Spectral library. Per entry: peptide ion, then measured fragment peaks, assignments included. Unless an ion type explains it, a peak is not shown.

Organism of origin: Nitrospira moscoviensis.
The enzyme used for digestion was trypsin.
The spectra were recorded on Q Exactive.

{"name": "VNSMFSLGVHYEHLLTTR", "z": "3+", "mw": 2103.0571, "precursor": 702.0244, "peak_list": [[175.118, 67, "y1"], [214.117, 56, "b2"], [283.141, 30, "b3-H2O"], [377.216, 35, "y3"], [490.298, 32, "y4"], [585.306, 75, "y9++"], [740.437, 60, "y6"], [763.417, 58, "y13++"], [836.933, 55, "y14++"], [869.483, 48, "y7"], [1032.542, 100, "y8"], [1169.597, 55, "y9"], [1170.606, 58, "y9 iso1"]]}
Probability: 0.99

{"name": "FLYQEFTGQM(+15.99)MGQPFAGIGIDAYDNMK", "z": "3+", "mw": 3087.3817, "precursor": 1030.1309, "peak_list": [[217.132, 85, "int PF-CO"], [228.134, 7, "int GIG"], [230.075, 10, "int DN"], [233.164, 34, "a2"], [242.149, 6, "int AGI"], [245.127, 55, "int PF"], [258.108, 10, "int QE"], [261.159, 34, "b2"], [276.132, 7, "int FAG"], [278.154, 8, "y2"], [279.082, 13, "int M(+15.99)M"], [286.139, 8, "int GID"], [287.135, 8, "int TGQ"], [292.128, 34, "int YQ"], [316.164, 38, "int PFA"], [317.127, 11, "int MGQ"], [333.121, 10, "int GQM(+15.99)"], [357.177, 8, "int GIDA"], [373.186, 37, "int QPF"], [375.168, 7, "y3-NH3"], [392.193, 32, "y3"], [421.169, 9, "int YQE"], [424.223, 8, "b3"], [465.161, 6, "int DAYD"], [490.197, 9, "y4-NH3"], [507.219, 32, "y4"], [543.293, 8, "int PFAGIG"], [552.281, 10, "b4"], [568.234, 9, "int YQEF"], [653.251, 7, "y5-NH3"], [670.282, 29, "y5"], [681.322, 19, "b5"], [741.320, 43, "y6"], [756.356, 9, "y14++"], [828.386, 11, "b6"], [856.349, 46, "y7"], [929.448, 7, "b7"], [969.441, 21, "y8"], [1009.424, 9, "y9-NH3"], [1026.451, 100, "y9"], [1114.518, 11, "b9"], [1139.530, 16, "y10"], [1196.552, 58, "y11"], [1267.591, 37, "y12"], [1494.692, 7, "y14-NH3"], [1511.706, 45, "y14"]]}
Probability: 0.85
Alternative assignments: FLYQEFTGQMM(+15.99)GQPFAGIGIDAYDNMK (prob. 0.10)